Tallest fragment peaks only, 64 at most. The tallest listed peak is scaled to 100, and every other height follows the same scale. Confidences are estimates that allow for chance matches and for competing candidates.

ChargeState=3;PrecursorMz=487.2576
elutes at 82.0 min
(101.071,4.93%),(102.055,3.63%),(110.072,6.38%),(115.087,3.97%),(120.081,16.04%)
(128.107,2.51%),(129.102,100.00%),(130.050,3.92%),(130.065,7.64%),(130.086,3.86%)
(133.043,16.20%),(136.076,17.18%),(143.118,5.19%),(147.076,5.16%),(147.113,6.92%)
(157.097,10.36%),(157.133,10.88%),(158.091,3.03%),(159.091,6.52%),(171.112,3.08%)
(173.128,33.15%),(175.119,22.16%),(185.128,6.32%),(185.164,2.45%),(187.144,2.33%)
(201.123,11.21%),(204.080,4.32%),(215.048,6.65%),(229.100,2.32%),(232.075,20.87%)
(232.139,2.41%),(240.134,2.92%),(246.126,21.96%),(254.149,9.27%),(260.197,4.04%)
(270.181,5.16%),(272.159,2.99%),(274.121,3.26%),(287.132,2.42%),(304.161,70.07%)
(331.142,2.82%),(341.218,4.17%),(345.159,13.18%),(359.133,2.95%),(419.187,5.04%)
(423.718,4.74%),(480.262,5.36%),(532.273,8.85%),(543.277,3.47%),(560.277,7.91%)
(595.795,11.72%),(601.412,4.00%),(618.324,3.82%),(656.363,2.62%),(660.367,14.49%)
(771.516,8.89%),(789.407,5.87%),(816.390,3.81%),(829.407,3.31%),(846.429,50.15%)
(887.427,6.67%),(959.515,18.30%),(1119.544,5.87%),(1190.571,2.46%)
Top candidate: GVIAC[+57.0215]IGEKLDER (prob. 99%)
Modifications: carbamidomethylation on C5
Formula: C61H106N18O21S
Bonds covered: 11 of 12
Protein match: Triosephosphate isomerase (TPI1, P60174)
Location: 123-135
Taxon: Homo sapiens
Assignments:
102.055,imm E
129.102,a2
133.043,imm C(cam)
143.118,internal IG-CO
157.097,b2
157.133,internal IA-CO
158.091,y1-NH3
171.112,internal IG
175.119,y1
185.128,internal IA
204.080,internal AC[+57.0215]-CO
232.075,internal AC[+57.0215]
246.126,internal C[+57.0215]I-CO
270.181,b3
274.121,internal C[+57.0215]I
287.132,y2-NH3
304.161,y2
331.142,internal C[+57.0215]IG
341.218,b4
345.159,internal IAC[+57.0215]
419.187,y3
423.718,y7++
480.262,y8++
532.273,y4
560.277,y9++
595.795,y10++
660.367,y5
789.407,y6
829.407,y7-NH3
846.429,y7
959.515,y8
1119.544,y9

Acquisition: Sample source (organism): Homo sapiens. The sample: material: primary fibroblasts; treatment: interleukin 1-beta; extract: cytoplasmic fraction; method: Q Exactive, data-dependent, label-free. Fragmentation: HCD.